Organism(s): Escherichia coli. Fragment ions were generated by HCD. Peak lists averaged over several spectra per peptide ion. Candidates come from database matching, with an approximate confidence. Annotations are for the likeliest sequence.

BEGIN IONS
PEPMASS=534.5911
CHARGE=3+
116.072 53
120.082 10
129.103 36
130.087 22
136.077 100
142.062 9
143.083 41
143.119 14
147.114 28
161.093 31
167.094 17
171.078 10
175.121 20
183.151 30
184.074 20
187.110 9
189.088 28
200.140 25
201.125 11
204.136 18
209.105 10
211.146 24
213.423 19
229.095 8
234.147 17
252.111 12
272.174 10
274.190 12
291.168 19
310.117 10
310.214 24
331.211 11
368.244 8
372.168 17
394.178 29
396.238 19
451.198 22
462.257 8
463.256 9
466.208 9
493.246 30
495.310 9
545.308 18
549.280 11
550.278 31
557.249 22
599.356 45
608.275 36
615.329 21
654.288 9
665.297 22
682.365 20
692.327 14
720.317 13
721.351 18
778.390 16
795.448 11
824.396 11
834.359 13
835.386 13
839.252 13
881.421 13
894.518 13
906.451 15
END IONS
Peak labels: y5 (608.275), a2 (161.093), y4 (493.246), y3 (394.178), b2 (189.088), y2 (291.168), y1 (204.136), b8 (881.421), b2-H2O (171.078), b6 (654.288), y1-NH3 (187.110), internal VGH[Carbamidomethyl]D (466.208)
Peptide call: STVGH[Carbamidomethyl]DLNLDVCSK[Carbamidomethyl] (likely, 75%); else STVGHD[Carbamidomethyl]LNLDVCSK[Carbamidomethyl] (unlikely, 10%); else STVGH[Carbamidomethyl]DLNLD[Carbamidomethyl]VCSK (unlikely, 5%)
From protein: Large ribosomal subunit protein bL31 (rpmE, P0A7M9)
Location: 26-39
Organism: Escherichia coli